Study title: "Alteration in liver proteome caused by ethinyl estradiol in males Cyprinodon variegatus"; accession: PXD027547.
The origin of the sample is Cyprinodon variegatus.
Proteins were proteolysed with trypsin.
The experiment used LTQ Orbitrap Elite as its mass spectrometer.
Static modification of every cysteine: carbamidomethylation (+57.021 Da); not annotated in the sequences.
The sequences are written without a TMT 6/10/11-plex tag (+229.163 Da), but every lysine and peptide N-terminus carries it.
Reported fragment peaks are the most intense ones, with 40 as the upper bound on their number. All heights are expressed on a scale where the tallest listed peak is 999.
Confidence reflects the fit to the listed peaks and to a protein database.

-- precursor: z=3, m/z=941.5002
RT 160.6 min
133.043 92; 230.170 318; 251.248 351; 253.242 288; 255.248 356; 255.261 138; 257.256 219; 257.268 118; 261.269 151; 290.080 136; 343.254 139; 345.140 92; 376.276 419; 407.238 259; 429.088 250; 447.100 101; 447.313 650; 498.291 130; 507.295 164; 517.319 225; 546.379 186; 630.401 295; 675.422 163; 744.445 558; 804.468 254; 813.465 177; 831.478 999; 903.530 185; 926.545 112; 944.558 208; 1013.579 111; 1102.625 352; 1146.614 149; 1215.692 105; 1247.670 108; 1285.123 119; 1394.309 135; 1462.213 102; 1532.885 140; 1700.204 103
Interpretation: ISSINSISALCEATGADVEEVAK [almost certain, 99%]
Formula: C114[13C]8H206N28[15N]2O43S | Monoisotopic mass: 2821.4785 Da | Mass error: +0.1 ppm | Explained intensity: 65% | Bonds covered: 15 of 22 | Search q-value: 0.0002 | Precursor neutral mass: 2821.479 Da | Order not shown by the fragments: S8-A9, L10-A13, G15-D17
What each peak is: 831.478: b6 | 447.313: y2 | 744.445: b5 | 376.276: y1 | 1102.625: b9 | 230.170: tag ion | 630.401: b4 | 804.468: y5 | 517.319: b3 | 944.558: b7 | 546.379: y3 | 903.530: y6 | 813.465: b6-H2O | 675.422: y4 | 1146.614: y9 | 343.254: b1 | 290.080: internal-CE | 926.545: b7-H2O | 1013.579: b8-H2O | 1247.670: y10 | 133.043: C(cam) immonium | 345.140: internal-TGAD